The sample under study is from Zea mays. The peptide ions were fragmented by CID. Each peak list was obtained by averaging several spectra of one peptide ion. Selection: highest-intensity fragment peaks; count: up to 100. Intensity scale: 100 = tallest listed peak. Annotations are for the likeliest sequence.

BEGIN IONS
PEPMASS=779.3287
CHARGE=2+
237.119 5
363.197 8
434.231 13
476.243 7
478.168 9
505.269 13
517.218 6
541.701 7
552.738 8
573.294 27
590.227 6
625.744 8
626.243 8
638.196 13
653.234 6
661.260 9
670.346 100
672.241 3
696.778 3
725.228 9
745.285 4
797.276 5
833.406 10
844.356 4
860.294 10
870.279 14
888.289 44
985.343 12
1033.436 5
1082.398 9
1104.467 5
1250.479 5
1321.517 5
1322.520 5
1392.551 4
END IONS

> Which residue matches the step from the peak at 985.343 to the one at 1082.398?
The gap equals 97.055 and corresponds to proline (P), which has a residue mass of 97.053.

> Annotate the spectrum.
* 237.119 = y2 +AF
* 476.243 = y5 +PAA
* 573.294 = y6 +P
* 670.346 = y7 +P
* 833.406 = y8 +Y
* 478.168 = b4
* 638.196 = b5 +C[Carbamidomethyl]
* 725.228 = b6 +S
* 888.289 = b7 +Y
* 985.343 = b8 +P
* 1082.398 = b9 +P
* 1250.479 = b11 +PA
* 1321.517 = b12 +A
* 1392.551 = b13 +A
* 870.279 = b7-H2O
* 860.294 = a7
* 363.197 = internal PPPA
* 434.231 = internal PPPAA
* 505.269 = internal PPPAAA
* 1322.520 = b12 iso1

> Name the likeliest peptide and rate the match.
GC[Carbamidomethyl]PYC[Carbamidomethyl]SYPPPAAAF
How sure: 99%

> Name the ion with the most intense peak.
The annotation at m/z 670.346 is y7, which stands for the last 7 residues (PPPAAAF), charge 1+.

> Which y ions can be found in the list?
y2, y5, y6, y7 and y8.

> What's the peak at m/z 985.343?
At m/z 985.343 the ion is b8, which denotes the first 8 residues (GCPYCSYP), charge 1+.